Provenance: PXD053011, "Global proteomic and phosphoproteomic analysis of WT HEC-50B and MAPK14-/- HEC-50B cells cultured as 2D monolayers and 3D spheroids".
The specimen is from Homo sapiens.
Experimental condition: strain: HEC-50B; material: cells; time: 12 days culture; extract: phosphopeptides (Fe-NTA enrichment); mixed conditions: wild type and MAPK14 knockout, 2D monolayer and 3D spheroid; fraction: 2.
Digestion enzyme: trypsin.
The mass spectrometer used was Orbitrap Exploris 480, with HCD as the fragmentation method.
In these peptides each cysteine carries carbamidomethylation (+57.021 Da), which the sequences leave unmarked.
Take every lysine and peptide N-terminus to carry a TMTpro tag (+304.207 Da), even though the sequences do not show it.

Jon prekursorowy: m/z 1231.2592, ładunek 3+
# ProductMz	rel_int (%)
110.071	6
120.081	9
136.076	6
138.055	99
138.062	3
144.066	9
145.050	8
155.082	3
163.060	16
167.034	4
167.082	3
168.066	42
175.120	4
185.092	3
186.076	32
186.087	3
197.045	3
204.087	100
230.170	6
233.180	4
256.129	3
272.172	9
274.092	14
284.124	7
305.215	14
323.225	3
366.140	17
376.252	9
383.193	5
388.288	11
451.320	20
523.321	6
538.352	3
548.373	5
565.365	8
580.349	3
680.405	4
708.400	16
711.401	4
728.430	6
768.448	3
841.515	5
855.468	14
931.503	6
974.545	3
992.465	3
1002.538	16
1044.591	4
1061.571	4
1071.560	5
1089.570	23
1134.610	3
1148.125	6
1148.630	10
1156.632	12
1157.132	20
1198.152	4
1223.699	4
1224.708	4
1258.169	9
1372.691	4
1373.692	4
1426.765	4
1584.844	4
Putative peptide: AFGQFFSPGEVIYNK plus an N-glycan near 1379 Da; its composition is open, taking the precursor as the M+1 isotope peak
Confidence in the match: 0.90
Other contenders: none in contention
Observed mass: 3690.756 Da
Annotation: 204.087 HexNAc, 138.055 HexNAc fragment, 168.066 HexNAc-2H2O, 186.076 HexNAc-H2O, 1089.570 b7+, 1157.132 Y0++ isotope, 451.320 y1+, 366.140 HexHexNAc, 1002.538 b6+, 708.400 b4+, 855.468 b5+, 305.215 tag ion, 1156.632 Y0++, 120.081 imm. F, 1258.169 Y1++, 144.066 HexNAc fragment, 376.252 b1+, 565.365 y2+, 284.124 int PGE, 523.321 b2+, 728.430 y3+, 136.076 imm. Y, 1071.560 b7-H2O+, 383.193 int PGEV, 841.515 y4+, 1373.692 b10+ isotope, 711.401 y3-NH3+, 1061.571 a7+, 1372.691 b10+, 1223.699 y8+, 1224.708 y8+ isotope, 1584.844 b12+, 680.405 a4+, 155.082 int PG, 974.545 a6+, 186.087 int GQ, 185.092 int SP, 167.082 int SP-H2O, 580.349 b3+